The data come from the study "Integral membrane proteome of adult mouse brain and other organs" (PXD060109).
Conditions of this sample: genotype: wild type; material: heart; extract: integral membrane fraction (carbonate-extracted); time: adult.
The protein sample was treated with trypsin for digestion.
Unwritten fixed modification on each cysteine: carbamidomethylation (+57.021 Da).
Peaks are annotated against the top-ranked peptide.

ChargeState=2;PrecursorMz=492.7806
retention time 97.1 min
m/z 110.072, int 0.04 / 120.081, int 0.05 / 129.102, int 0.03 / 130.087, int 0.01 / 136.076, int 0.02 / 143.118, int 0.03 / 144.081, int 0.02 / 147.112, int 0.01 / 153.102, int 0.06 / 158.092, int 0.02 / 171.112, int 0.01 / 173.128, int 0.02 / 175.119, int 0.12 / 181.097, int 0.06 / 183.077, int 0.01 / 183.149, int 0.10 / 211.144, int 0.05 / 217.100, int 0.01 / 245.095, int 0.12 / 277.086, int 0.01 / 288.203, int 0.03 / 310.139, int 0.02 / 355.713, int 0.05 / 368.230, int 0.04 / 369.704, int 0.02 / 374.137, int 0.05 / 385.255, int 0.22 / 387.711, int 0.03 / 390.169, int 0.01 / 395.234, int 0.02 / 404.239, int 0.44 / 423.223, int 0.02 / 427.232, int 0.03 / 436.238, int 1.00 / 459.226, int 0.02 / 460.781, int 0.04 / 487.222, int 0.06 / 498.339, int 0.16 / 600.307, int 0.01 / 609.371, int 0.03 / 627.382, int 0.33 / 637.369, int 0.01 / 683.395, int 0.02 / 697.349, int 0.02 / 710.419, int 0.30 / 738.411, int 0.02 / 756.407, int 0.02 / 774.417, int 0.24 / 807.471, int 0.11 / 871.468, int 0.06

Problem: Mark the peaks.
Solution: y1-NH3 (158.092), y1 (175.119), a2 (183.149), b2 (211.144), int. PM(+15.99)-CO (217.100), int. PM(+15.99) (245.095), int. M(+15.99)E (277.086), y2 (288.203), y6-CH4SO²⁺ (355.713), y3-NH3 (368.230), int. PM(+15.99)E (374.137), y3 (385.255), y6²⁺ (387.711), int. M(+15.99)EL (390.169), y7-CH4SO²⁺ (404.239), b4-CH4SO (423.223), y7-H2O²⁺ (427.232), y7²⁺ (436.238), a4 (459.226), parent-CH4SO²⁺ (460.781), b4 (487.222), y4 (498.339), b5 (600.307), y5-H2O (609.371), y5 (627.382), y6-CH4SO (710.419), y6-H2O (756.407), y6 (774.417), y7-CH4SO (807.471), y7 (871.468)

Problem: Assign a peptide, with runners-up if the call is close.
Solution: LPM(+15.99)ELPIR (firm)

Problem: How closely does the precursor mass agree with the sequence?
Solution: The calculated value is m/z 492.7810, and the resulting error is -0.8 ppm.

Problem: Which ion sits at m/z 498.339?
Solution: The m/z 498.339 peak is y4, meaning the last 4 residues (LPIR), charge 1+.

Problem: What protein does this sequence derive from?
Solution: Cytochrome c oxidase subunit 2 (Mtco2, P00405), residues 144 to 151; number of other genes with the same peptide: 1.